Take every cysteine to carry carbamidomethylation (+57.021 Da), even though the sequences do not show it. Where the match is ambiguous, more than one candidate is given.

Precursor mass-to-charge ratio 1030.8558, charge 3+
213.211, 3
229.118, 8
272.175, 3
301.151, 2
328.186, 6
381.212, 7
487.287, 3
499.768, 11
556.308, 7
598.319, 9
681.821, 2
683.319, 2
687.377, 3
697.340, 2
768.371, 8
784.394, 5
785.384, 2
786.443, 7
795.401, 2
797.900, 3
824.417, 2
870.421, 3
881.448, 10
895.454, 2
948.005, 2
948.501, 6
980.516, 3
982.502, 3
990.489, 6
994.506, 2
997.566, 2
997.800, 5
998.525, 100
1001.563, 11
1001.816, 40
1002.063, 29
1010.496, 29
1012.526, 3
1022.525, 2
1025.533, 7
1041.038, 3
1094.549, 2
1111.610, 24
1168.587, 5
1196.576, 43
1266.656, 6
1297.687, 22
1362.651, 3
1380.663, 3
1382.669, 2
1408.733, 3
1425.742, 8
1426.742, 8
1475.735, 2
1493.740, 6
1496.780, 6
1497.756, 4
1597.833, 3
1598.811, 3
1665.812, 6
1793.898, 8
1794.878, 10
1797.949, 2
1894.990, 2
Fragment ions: y6 687.377 | y7 786.443 | y9 998.525 | y9++ 499.768 | y10 1111.610 | y10++ 556.308 | y11 1297.687 | y12 1425.742 | y13 1496.780 | y14 1597.833 | y16 1797.949 | y17 1894.990 | y17++ 948.005 | y18++ 1041.038 | b2 229.118 | b3 328.186 | b6 697.340 | b7 768.371 | b8 881.448 | b9 1010.496 | b10 1196.576 | b12 1380.663 | b13 1493.740 | b14++ 797.900 | b15 1665.812 | b16 1793.898 | b17++ 990.489 | y9-H2O 980.516 | y12-NH3 1408.733 | b12-H2O 1362.651 | b12-H2O++ 681.821 | b13-H2O 1475.735 | b15-H2O++ 824.417 | a9 982.502 | a10 1168.587 | internal TAQ 301.151 | internal PSLTAQ 598.319 | y12 iso1 1426.742
Peptide: DLVMTHALEWPSLTAQWLPDVTRPEGK
Probability: 99%
Intensity explained: 69%
From protein: Histone-binding protein RBBP4 (RBBP4, Q09028)
Protein positions: 33-59
Organism: Homo sapiens
Order not fixed by the main ion series: D1-L2, M4-H6, P19-D20, T22-K27

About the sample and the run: Species sampled: Homo sapiens. Conditions of this sample: material: lung tissue; clinical group: lung adenocarcinoma tumor; method: nanoLC-MS/MS, Q Exactive Plus, data-dependent, label-free. Which fragmentation method? HCD.